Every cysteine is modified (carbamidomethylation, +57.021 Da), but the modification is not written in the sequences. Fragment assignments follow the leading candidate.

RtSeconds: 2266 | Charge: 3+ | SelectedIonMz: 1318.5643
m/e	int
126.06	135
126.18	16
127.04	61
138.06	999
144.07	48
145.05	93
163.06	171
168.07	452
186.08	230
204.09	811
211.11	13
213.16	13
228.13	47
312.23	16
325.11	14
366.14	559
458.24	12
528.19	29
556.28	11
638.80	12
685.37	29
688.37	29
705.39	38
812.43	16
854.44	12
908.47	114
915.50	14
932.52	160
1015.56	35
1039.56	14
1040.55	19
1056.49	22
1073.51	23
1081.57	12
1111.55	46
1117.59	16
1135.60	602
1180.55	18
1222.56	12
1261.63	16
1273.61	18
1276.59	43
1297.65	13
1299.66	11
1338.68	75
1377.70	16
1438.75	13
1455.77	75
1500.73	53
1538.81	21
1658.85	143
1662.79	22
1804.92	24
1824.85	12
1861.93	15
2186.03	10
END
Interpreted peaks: [(1073.51, "y10"), (213.16, "b2"), (312.23, "b3"), (1056.49, "y10-NH3"), (1338.68, "y13-H2O"), (138.06, "oxonium HexNAc fragment"), (144.07, "oxonium HexNAc fragment"), (168.07, "oxonium HexNAc-2H2O"), (186.08, "oxonium HexNAc-H2O"), (204.09, "oxonium HexNAc"), (366.14, "oxonium HexHexNAc"), (528.19, "oxonium Hex2HexNAc"), (1455.77, "Y0"), (1658.85, "Y1"), (1804.92, "Y1+Fuc"), (1861.93, "Y2"), (2186.03, "Y4")]
Top hit: VLVAPPSEEANTTK, glycosylated (about 2497 Da of glycan, composition uncertain), taking the precursor as the M+1 isotope peak
Match confidence: 90%

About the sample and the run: Experimental condition: organism: Mus musculus; material: brain; treatment: sialidase. Proteolysis was carried out with trypsin. Instrument and fragmentation method: Orbitrap Fusion Lumos, HCD.